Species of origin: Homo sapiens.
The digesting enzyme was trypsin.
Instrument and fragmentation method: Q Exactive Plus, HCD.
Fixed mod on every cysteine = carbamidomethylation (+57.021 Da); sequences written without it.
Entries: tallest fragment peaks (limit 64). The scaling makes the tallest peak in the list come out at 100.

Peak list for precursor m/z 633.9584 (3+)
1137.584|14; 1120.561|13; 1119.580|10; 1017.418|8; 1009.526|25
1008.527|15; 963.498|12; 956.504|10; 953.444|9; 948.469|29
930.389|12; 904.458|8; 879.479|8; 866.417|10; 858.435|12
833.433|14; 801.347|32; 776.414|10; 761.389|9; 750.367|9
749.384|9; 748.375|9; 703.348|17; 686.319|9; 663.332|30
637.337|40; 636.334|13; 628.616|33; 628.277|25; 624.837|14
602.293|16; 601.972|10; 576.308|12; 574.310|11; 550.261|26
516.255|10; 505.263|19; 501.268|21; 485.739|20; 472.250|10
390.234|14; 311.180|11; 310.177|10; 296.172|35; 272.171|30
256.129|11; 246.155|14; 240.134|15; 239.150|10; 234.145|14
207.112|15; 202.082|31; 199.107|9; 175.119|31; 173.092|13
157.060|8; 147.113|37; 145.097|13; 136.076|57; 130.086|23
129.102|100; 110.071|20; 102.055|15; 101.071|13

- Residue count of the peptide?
  15 amino acid residues.

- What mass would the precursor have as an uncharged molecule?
  1898.853 Da; that is (m/z − 1.00728) times 3.

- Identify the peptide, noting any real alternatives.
  RQNGTEDESYEYRPR (almost certain)

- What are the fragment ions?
  175.119 = y1, 272.171 = y2, 296.172 = y4^2, 485.739 = y7^2, 550.261 = y8^2, 686.319 = b6, 801.347 = b7, 930.389 = b8, 1017.418 = b9, 574.310 = y4-NH3, 703.348 = y5-NH3, 866.417 = y6-NH3, 953.444 = y7-NH3, 628.277 = precursor-NH3^3, 101.071 = Q immonium, 102.055 = E immonium, 136.076 = Y immonium, 628.616 = precursor-NH3^3+i

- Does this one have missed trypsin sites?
  1 altogether: after R1.